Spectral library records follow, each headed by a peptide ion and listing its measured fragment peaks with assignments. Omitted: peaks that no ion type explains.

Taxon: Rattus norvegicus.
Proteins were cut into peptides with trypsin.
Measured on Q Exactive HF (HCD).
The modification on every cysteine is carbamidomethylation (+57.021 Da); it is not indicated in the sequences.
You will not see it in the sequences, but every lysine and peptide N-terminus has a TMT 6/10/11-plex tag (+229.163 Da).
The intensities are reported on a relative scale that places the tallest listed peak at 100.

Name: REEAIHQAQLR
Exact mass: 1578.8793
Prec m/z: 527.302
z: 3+
#Peak m/z	height	annotation
110.0719	70	imm H
112.0875	15	imm R-NH3
158.0927	21	y1-NH3
175.1193	100	y1
230.1705	39	cleaved tag
322.6827	16	b3++
376.7113	25	y6++
483.2755	22	b6++
487.3012	27	y4
521.6255	39	p-NH3+++
615.3584	50	y5
646.8607	11	b9++
752.4122	26	y6
828.4727	16	b5
Estimated probability: 0.99